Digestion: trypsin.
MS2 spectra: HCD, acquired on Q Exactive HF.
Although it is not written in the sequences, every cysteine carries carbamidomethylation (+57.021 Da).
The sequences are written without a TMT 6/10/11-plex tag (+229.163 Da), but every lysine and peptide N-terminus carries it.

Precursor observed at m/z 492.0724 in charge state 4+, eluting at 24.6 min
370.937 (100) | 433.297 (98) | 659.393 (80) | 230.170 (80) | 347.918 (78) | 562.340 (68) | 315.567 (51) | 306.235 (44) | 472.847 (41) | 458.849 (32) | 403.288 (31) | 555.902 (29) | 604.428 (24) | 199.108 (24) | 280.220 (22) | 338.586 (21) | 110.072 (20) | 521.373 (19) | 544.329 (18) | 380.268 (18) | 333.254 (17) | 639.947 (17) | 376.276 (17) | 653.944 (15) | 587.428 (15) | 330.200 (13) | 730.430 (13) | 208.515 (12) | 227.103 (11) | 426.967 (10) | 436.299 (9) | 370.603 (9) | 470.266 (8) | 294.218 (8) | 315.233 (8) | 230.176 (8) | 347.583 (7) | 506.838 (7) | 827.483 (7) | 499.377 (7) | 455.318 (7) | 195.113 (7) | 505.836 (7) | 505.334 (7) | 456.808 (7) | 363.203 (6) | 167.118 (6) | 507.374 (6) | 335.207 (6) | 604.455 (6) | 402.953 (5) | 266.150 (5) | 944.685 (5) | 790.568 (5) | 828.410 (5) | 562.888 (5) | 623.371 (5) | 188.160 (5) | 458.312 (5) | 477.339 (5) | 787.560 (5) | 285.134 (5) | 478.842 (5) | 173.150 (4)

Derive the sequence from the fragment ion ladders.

The precursor at m/z 492.0724, charge 4+, has a neutral mass of 1964.260 Da.

From the C-terminus, the y series, with water plus one proton (19.018) as its origin:
y1 376.276: +357.258 = K(+229.16)
y2 433.297: +57.021 = G
y3 562.340: +129.043 = E
y4 659.393: +97.053 = P
y5 730.430: +71.037 = A
y6 827.483: +97.053 = P
Remainder from the last y ion to MH+: 1137.78 = a gap, left open

The b ions, taken from the N-terminus, build up from a proton (1.007):
b1 587.428: +586.421 = K(+229.16) with the terminal +229.16
b2 944.685: +357.257 = K(+229.16)

Given the precursor mass, the b ion at 944.685 and the y ion at 827.483 break bonds that are 194.11 apart: a mass that would fit P + P

Combined: KK<gap 194.11>PAPEGK. These steps give only the mass of each gap.

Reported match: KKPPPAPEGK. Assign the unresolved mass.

Gap 194.11 -> PP (194.106)
The peptide's calculated mass is 1964.259 Da.

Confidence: 99%
What each peak is: 167.118 -> internal PP-28, 195.113 -> internal PP, 199.108 -> internal PE-28, 227.103 -> internal PE, 230.170 -> whole tag, 266.150 -> internal PPA, 294.218 -> b_1^2, 315.567 -> b_2^3, 330.200 -> y_4^2, 347.918 -> b_3^3, 363.203 -> internal PPPA, 376.276 -> y_1, 380.268 -> b_4^3, 433.297 -> y_2, 436.299 -> b_6^3, 455.318 -> internal KP, 472.847 -> b_2^2, 521.373 -> b_3^2, 544.329 -> y_3-18, 562.340 -> y_3, 587.428 -> b_1, 653.944 -> b_6^2, 659.393 -> y_4, 730.430 -> y_5, 827.483 -> y_6, 944.685 -> b_2